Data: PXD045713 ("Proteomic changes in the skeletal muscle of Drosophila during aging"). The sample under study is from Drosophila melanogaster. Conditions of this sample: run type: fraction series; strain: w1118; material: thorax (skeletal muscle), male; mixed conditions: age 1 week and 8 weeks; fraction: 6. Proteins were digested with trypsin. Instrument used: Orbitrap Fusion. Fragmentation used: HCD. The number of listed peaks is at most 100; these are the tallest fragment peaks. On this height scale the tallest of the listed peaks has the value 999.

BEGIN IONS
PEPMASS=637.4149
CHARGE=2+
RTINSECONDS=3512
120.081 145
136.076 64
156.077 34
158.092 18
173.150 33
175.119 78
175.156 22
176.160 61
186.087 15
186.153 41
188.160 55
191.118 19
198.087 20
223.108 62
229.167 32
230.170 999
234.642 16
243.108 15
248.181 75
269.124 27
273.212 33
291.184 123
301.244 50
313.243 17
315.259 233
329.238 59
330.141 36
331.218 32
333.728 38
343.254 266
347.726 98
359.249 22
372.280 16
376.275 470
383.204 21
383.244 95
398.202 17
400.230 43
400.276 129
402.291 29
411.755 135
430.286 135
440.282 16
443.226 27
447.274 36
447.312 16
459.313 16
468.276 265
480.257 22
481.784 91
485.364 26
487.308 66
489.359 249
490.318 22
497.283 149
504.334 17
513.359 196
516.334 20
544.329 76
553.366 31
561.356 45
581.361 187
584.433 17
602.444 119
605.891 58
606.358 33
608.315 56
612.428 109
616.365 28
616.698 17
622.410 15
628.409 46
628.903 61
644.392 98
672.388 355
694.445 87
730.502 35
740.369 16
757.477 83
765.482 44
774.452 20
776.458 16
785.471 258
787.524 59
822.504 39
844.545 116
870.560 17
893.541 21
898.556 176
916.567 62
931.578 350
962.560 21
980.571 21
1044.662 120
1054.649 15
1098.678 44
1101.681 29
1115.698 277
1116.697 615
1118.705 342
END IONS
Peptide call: (+229.16)-LSGGQILK(+229.16) (99%)
Modified residues: a TMT 6/10/11-plex tag on the N-terminus and a TMT 6/10/11-plex tag on K8
Chemical formula: C52[13C]8H106N12[15N]2O15
Mass error: -1.5 ppm
Backbone bonds with an ion: 7 of 7
From protein: IP12247p (CT41369, Q9VX70)
Precursor neutral mass: 1272.815 Da
Order not fixed by the main ion series: none
Ion assignments:
376.275 → y1
489.359 → y2
602.444 → y3
730.502 → y4
787.524 → y5
844.545 → y6
931.578 → y7
343.254 → b1
430.286 → b2
487.308 → b3
544.329 → b4
672.388 → b5
785.471 → b6
898.556 → b7
359.249 → y1-NH3
584.433 → y3-H2O
315.259 → a1
402.291 → a2
459.313 → a3
516.334 → a4
644.392 → a5
757.477 → a6
870.560 → a7
628.409 → p-H2O^2+
628.903 → p-NH3^2+
243.108 → int GGQ
330.141 → int SGGQ
230.170 → tag ion